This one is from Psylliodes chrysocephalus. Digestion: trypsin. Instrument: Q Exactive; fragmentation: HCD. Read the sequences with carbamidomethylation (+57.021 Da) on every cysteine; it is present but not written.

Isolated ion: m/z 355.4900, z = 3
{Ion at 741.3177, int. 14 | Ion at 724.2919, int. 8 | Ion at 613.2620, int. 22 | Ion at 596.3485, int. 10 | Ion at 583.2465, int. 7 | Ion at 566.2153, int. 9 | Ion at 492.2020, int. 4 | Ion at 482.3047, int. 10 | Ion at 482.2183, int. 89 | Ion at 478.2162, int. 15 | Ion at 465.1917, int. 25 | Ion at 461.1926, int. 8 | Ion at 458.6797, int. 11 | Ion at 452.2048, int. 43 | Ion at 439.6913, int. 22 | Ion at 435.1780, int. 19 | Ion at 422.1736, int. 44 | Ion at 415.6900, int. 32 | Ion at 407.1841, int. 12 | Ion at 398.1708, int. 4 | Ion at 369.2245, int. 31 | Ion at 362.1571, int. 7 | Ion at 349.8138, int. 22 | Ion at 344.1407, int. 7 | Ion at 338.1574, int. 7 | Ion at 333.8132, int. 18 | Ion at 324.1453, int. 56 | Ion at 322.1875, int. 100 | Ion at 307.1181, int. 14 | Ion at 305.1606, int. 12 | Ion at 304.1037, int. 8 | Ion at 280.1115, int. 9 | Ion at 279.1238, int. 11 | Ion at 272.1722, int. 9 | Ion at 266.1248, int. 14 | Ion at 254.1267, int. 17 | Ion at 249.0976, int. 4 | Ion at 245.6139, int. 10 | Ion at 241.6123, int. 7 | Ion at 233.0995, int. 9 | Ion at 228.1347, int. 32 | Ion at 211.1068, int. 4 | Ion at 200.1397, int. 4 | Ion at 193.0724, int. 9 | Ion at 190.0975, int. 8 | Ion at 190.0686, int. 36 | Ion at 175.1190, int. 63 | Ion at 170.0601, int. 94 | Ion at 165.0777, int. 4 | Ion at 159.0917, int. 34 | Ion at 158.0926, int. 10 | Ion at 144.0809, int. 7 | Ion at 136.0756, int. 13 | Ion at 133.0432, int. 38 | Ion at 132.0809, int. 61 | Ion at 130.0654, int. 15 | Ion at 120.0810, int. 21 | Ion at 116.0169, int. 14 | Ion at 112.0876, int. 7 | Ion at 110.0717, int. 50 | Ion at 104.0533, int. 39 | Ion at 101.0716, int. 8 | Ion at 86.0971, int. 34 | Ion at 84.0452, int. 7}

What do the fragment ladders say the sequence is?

Converting the precursor at m/z 355.4900 (3+) to neutral mass gives 1063.448 Da.

y fragments, read from the C-terminus, starting with one water and one proton (19.018):
y1 175.1190: +156.1012 = R
y2 322.1875: +147.0685 = F
y3 482.2183: +160.0308 = C(+57.02)
y4 613.2620: +131.0437 = M
y5 741.3177: +128.0557 = Q
Taking the last y ion from MH+ leaves 323.14 = a gap that may be H + W (this step gives no order)

b-ion ladder, read starting at the N-terminus, from a single proton (1.007):
b2 324.1453: +323.1380 = a gap that may be H + W (this step gives no order)
b3 452.2048: +128.0595 = Q
b4 583.2465: +131.0417 = M
Gap between the last b ion and the whole peptide (MH+, less water): 463.20 = an open gap

Putting the steps together: <gap 323.1380>QMCFR. This is not a full sequence.

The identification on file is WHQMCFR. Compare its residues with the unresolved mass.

WH accounts for the 323.1380 gap (calc. 323.138).
Its calculated mass is 1063.448 Da, and the precursor gives 1063.448.

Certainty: 0.99
Peak annotations: y1 = 175.1190, y2 = 322.1875, y3 = 482.2183, y3^2 = 241.6123, y4 = 613.2620, y5 = 741.3177, y6^2 = 439.6913, b2 = 324.1453, b3 = 452.2048, b4 = 583.2465, y1-NH3 = 158.0926, y2-NH3 = 305.1606, y3-NH3 = 465.1917, y3-NH3^2 = 233.0995, y5-NH3 = 724.2919, b3-NH3 = 435.1780, b4-NH3 = 566.2153, precursor-NH3^3 = 349.8138, internal HQ = 266.1248, immonium Q-NH3 = 84.0452, immonium Q = 101.0716, immonium M = 104.0533, immonium H = 110.0717, immonium R-NH3 = 112.0876, immonium F = 120.0810, immonium C(cam) = 133.0432, immonium W = 159.0917